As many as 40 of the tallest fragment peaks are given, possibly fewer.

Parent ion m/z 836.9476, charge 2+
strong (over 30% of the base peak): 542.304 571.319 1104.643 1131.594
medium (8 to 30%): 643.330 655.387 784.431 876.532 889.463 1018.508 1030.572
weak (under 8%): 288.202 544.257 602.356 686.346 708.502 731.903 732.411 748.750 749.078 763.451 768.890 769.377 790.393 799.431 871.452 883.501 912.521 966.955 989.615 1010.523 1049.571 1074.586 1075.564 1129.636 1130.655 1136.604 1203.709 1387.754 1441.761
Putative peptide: EVTDVVFVELPNVGR
Confidence in the match: 98%
Other contenders: nothing close
Modified residues: none; Formula: C75H121N19O24; Theoretical neutral mass: 1671.8832 Da; Explained intensity: 41%; Bonds covered: 7 of 14
Matched peaks: 542.304: y5; 655.387: y6 +L; 784.431: y7 +E; 883.501: y8 +V; 1030.572: y9 +F; 1129.636: y10 +V; 544.257: b5; 643.330: b6 +V; 790.393: b7 +F; 889.463: b8 +V; 1018.508: b9 +E; 1131.594: b10 +L; 1441.761: b13 +PNV; 871.452: b8-H2O

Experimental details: The sample: organism: acid mine drainage microbial community; material: biofilm; time: time point 0; setting: laboratory bioreactor, 40 °C, aerobic. Proteins were subjected to digestion with trypsin. Which instrument and fragmentation? LTQ Orbitrap Velos and CID.